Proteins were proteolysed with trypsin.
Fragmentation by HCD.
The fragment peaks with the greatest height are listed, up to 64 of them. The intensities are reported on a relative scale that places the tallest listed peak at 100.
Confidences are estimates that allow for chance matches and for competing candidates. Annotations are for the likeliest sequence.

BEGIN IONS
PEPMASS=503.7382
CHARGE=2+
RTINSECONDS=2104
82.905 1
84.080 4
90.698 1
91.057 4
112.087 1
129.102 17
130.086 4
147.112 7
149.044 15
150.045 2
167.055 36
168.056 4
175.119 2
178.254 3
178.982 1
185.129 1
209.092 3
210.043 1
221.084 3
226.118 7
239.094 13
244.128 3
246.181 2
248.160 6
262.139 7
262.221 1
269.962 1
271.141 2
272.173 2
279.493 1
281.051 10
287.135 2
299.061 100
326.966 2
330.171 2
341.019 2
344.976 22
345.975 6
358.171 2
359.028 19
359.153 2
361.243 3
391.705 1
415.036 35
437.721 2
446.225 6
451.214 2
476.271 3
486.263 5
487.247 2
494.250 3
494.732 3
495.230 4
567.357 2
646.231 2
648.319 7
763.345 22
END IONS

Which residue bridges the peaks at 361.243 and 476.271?
The two peaks differ by 115.028; this matches aspartate (D), residue mass 115.027.

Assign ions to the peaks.
84.080 = K-NH3 immonium; 129.102 = y1-H2O; 130.086 = y1-NH3; 147.112 = y1; 226.118 = b2-H2O; 244.128 = b2; 248.160 = y2; 359.153 = b3; 361.243 = y3; 446.225 = y8++; 476.271 = y4; 494.732 = precursor-H2O++; 495.230 = precursor-NH3++; 646.231 = b6; 648.319 = y6; 763.345 = y7

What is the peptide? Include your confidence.
DKDGN(+0.98)DITK, fairly high

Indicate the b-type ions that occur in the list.
b2, b3 and b6.

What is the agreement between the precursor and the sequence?
The error is +0.4 ppm, given a calculated m/z of 503.7380.